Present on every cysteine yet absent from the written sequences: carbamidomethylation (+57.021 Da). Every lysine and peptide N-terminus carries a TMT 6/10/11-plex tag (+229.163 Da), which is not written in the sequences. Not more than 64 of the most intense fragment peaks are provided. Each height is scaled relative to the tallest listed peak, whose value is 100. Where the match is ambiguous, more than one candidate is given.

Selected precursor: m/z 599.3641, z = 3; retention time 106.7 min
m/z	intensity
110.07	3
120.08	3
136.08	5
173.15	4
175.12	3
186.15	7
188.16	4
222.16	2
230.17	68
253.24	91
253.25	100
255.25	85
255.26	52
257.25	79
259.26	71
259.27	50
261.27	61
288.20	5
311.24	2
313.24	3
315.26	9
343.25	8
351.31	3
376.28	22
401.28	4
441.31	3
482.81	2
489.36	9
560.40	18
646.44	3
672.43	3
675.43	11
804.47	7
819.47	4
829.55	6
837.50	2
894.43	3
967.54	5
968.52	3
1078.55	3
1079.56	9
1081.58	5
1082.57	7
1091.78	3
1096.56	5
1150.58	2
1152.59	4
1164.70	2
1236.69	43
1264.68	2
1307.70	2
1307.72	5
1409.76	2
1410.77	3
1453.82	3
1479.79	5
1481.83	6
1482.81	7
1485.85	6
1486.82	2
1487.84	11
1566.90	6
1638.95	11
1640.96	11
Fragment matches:
mz,ion
376.28,y1 +K
489.36,y2 +L
560.40,y3 +A
675.43,y4 +D
804.47,y5 +E
967.54,y6 +Y
1096.56,y7 +E
1453.82,y8 +K
343.25,b1 +L
829.55,b3 +KE
1236.69,b6 +YED
1307.72,b7 +A
1078.55,y7-H2O
1079.56,y7-NH3
315.26,a1
136.08,immonium Y
230.17,cleaved tag
Sequences that fit:
- LKEYEDALK, probability 99%
Modifications: only the fixed ones; Elemental formula: C74[13C]12H141N14[15N]3O23; Theoretical neutral mass: 1795.0700 Da; Precursor error: +0.3 ppm; Intensity explained: 24%; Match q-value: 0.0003; Source protein: Mitochondrial fission 1 protein (MGAL_10B041287, A0A8B6H8V1); Location: 85-93; Taxon: Mytilus galloprovincialis

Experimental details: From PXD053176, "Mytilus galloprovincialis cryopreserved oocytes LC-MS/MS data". Species: Mytilus galloprovincialis. The sample: material: oocytes; multiplexed conditions: seawater control, DMSO 1.5 M, ethylene glycol 1.5 M, each cryoprotectant with flash freezing or monitored slow freezing; fraction: 4. Digested with trypsin. Analysis was carried out on LTQ Orbitrap Elite.